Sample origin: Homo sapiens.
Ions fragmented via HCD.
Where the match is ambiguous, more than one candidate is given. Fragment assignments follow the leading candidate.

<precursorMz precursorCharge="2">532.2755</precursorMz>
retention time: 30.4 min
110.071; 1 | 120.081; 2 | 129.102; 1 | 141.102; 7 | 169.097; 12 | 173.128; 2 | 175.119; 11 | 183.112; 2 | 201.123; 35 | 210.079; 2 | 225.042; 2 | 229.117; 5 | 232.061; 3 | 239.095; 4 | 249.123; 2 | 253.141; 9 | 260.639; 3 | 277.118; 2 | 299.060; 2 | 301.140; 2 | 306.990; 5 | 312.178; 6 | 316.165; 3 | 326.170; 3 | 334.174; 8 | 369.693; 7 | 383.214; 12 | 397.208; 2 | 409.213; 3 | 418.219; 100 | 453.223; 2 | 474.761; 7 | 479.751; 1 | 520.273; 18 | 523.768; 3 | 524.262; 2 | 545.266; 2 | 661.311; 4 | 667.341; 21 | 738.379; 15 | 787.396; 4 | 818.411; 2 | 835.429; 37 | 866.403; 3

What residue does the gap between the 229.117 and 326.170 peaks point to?
The difference is 97.053, which corresponds to proline (P), residue mass 97.053.

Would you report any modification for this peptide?
No, none to report.

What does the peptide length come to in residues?
Residue count: 9.

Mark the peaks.
175.119 = y1, 312.178 = y2, 383.214 = y3, 520.273 = y4, 260.639 = y4++, 667.341 = y5, 334.174 = y5++, 738.379 = y6, 369.693 = y6++, 835.429 = y7, 418.219 = y7++, 474.761 = y8++, 229.117 = b2, 326.170 = b3, 397.208 = b4, 818.411 = y7-NH3, 201.123 = a2, 141.102 = internal-PA-CO, 169.097 = internal-PA, 316.165 = internal-PAF, 453.223 = internal-PAFH, 524.262 = internal-PAFHA, 110.071 = Imm-H, 120.081 = Imm-F

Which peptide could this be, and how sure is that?
DLPAFHAHR - high

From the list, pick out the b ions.
b2, b3 and b4.